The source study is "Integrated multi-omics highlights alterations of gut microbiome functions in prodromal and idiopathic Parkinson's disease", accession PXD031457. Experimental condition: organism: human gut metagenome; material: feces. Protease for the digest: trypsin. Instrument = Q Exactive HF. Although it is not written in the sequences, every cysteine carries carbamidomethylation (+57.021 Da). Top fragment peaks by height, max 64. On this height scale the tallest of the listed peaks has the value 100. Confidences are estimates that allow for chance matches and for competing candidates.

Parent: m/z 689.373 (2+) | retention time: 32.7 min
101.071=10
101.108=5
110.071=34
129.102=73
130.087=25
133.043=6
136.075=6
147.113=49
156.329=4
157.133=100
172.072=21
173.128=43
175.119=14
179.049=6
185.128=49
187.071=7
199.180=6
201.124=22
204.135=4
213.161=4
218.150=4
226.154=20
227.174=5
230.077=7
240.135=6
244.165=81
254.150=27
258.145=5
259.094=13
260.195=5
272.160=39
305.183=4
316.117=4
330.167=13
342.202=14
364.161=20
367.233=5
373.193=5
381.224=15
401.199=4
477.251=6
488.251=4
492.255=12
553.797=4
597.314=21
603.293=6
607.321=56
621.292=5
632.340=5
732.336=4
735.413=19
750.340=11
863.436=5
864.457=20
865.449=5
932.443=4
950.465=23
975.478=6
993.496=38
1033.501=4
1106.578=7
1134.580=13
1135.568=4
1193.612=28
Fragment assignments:
- 101.108: immonium K
- 110.071: immonium H
- 129.102: y1-H2O+
- 130.087: y1-NH3+
- 147.113: y1+
- 157.133: a2+
- 173.128: internal IS-CO
- 185.128: b2+
- 201.124: internal IS
- 226.154: y2-H2O+
- 240.135: internal EK-H2O
- 244.165: y2+
- 254.150: b3-H2O+
- 258.145: internal EK
- 259.094: internal EE
- 272.160: b3+
- 330.167: internal SIE
- 364.161: internal PEH
- 367.233: b4-H2O+
- 381.224: y3+
- 488.251: y8-H2O++
- 492.255: y4-H2O+
- 553.797: y9++
- 597.314: y10++
- 607.321: y5+
- 735.413: y6+
- 864.457: y7+
- 975.478: y8-H2O+
- 993.496: y8+
- 1106.578: y9+
- 1134.580: b10+
- 1193.612: y10+
Match: AISIEEKPEHPK (99%)
PTMs: none
Formula: C61H100N16O20
Share of listed intensity explained: 80%
Bonds covered: 9 of 11
Residues whose order the peaks leave open: A1-I2, P8-E9